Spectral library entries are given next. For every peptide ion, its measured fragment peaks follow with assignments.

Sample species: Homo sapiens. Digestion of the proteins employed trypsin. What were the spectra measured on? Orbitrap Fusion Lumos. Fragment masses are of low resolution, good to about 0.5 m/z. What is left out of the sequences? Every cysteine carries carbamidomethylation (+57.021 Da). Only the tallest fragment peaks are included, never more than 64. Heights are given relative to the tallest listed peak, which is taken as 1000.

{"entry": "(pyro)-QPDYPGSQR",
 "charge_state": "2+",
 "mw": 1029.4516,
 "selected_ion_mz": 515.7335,
 "peaks": [[115.15, 68], [129.10, 92], [130.08, 95], [136.07, 366], [136.08, 585, "imm(Y)"], [148.62, 287], [148.64, 384], [148.65, 117], [157.10, 99, "y1-H2O"], [173.09, 113], [173.09, 144], [173.12, 123], [173.13, 139], [175.11, 166], [175.12, 194, "y1"], [180.86, 89], [185.16, 81], [185.17, 118], [193.72, 82], [201.13, 129], [209.09, 101], [209.10, 148, "b2"], [215.14, 126], [251.10, 123], [251.11, 134], [297.15, 114], [303.32, 109, "y2"], [324.11, 256, "b3"], [324.13, 206], [340.97, 93], [369.23, 115], [395.36, 97], [425.22, 224], [425.25, 308], [426.26, 97], [447.22, 123, "y4"], [504.09, 98], [544.25, 935], [544.31, 1000, "y5"]]}
Confidence: very strong

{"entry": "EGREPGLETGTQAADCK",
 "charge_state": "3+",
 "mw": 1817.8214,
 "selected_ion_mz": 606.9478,
 "peaks": [[129.10, 95, "y1-H2O"], [137.57, 63], [149.04, 123], [149.05, 181], [154.52, 72], [167.05, 284], [167.06, 370], [178.26, 61], [202.08, 90], [202.09, 115], [205.10, 73], [219.10, 74], [221.08, 287], [221.09, 393], [225.03, 453], [225.05, 614], [239.09, 794], [239.10, 1000], [241.53, 76], [242.18, 79], [295.09, 132], [295.11, 149], [299.05, 244], [299.07, 320], [307.13, 239], [307.15, 267, "y2"], [315.16, 92, "a3"], [339.14, 76], [342.95, 70], [356.18, 93], [359.01, 203], [359.04, 275], [422.16, 82, "y3"], [470.24, 263], [470.28, 272], [471.28, 75], [491.38, 76], [493.18, 131], [493.22, 165, "y4"], [520.92, 74], [574.79, 93], [574.84, 136], [575.84, 146], [626.31, 97, "b6"], [637.23, 282], [637.30, 265], [675.30, 106, "y6-NH3"], [684.04, 80], [692.33, 116, "y6"], [711.34, 118], [711.41, 128, "a7"], [739.33, 203], [739.41, 192, "b7"], [793.31, 93, "y7"], [799.35, 129], [800.28, 299], [800.37, 258], [850.32, 143, "y8"], [850.42, 122], [868.36, 131], [868.46, 133, "b8"], [898.41, 129], [951.36, 125, "y9"], [951.48, 118]]}
Confidence: very strong